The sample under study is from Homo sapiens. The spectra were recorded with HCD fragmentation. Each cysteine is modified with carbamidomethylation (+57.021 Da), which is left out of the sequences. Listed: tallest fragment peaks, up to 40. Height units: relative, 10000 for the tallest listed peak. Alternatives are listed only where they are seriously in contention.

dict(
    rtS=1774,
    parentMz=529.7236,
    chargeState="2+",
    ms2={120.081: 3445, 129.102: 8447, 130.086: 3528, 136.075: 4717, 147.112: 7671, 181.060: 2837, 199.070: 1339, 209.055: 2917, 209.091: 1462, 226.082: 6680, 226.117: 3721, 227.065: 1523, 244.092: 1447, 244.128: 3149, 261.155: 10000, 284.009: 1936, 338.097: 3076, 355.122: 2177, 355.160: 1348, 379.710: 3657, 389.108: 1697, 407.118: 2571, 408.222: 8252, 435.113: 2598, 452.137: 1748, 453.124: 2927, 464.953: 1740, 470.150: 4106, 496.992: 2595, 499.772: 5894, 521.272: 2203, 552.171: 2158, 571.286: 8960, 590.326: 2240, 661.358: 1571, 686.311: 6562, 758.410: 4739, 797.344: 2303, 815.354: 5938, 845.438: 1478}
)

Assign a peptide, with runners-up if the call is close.
ENEDYFNK
Assignment confidence: 99%
Close rivals: none found

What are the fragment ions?
261.16  y2
571.29  y4
129.10  y1-H2O
408.22  y3
147.11  y1
226.08  b2-H2O
686.31  y5
815.35  y6
136.08  Imm-Y
470.15  b4-H2O
130.09  y1-NH3
120.08  Imm-F
244.13  y2-NH3
797.34  y6-H2O
355.12  b3-H2O
227.07  b2-NH3
244.09  b2

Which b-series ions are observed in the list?
b2.